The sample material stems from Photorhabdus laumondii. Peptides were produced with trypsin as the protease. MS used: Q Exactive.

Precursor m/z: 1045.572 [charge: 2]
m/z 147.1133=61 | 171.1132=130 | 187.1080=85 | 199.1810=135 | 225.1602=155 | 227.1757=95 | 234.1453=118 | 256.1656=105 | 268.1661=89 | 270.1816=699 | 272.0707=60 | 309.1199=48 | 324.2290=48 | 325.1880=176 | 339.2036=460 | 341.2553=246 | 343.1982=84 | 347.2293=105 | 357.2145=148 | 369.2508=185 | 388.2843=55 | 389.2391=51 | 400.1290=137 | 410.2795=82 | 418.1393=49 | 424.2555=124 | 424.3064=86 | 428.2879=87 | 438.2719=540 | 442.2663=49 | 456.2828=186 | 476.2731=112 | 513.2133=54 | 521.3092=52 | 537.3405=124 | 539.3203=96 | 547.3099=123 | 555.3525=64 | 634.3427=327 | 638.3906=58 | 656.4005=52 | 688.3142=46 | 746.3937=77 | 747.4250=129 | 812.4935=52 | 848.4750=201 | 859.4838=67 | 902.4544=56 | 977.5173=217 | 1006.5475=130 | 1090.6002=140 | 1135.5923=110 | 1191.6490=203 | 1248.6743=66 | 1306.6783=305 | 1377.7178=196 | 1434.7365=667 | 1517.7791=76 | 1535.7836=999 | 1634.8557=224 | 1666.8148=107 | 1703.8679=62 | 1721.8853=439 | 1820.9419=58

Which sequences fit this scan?
IGVVSVTGADTLETLSAELSK (probable, 90%)

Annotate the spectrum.
147.1133: y1, 234.1453: y2, 347.2293: y3, 476.2731: y4, 547.3099: y5, 634.3427: y6, 747.4250: y7, 848.4750: y8, 977.5173: y9, 1090.6002: y10, 1191.6490: y11, 1306.6783: y12, 1377.7178: y13, 1434.7365: y14, 1535.7836: y15, 1634.8557: y16, 1721.8853: y17, 1820.9419: y18, 171.1132: b2, 270.1816: b3, 369.2508: b4, 456.2828: b5, 555.3525: b6, 656.4005: b7, 1517.7791: y15-H2O, 1703.8679: y17-H2O, 438.2719: b5-H2O, 537.3405: b6-H2O, 638.3906: b7-H2O, 341.2553: a4, 428.2879: a5, 187.1080: internal VS, 256.1656: internal GVV, 343.1982: internal GVVS